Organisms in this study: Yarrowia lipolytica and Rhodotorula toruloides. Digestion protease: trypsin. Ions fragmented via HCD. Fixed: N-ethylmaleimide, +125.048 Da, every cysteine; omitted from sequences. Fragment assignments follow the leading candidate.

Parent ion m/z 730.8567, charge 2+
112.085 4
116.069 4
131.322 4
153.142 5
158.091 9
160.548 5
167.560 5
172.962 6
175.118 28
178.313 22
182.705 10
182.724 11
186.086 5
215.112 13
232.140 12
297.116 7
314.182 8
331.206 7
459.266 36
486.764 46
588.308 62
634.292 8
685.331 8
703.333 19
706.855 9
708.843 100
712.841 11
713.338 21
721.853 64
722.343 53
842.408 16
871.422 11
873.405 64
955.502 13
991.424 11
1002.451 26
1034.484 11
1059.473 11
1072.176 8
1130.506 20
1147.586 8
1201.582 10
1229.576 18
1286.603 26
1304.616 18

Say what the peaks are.
112.085  Imm-R-NH3
158.091  y1-NH3
175.118  y1
215.112  y2-NH3
232.140  y2
314.182  y3-NH3
331.206  y3
459.266  y5
486.764  y9++
588.308  y6
685.331  y7-H2O
703.333  y7
721.853  precursor-H2O++
722.343  precursor-NH3++
842.408  y8-NH3
873.405  b9
955.502  y9-NH3
1002.451  b10
1059.473  b11
1130.506  b12
1201.582  a13
1229.576  b13
1286.603  b14

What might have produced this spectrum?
{"TGSGGEIRDEGAVGR": 0.99}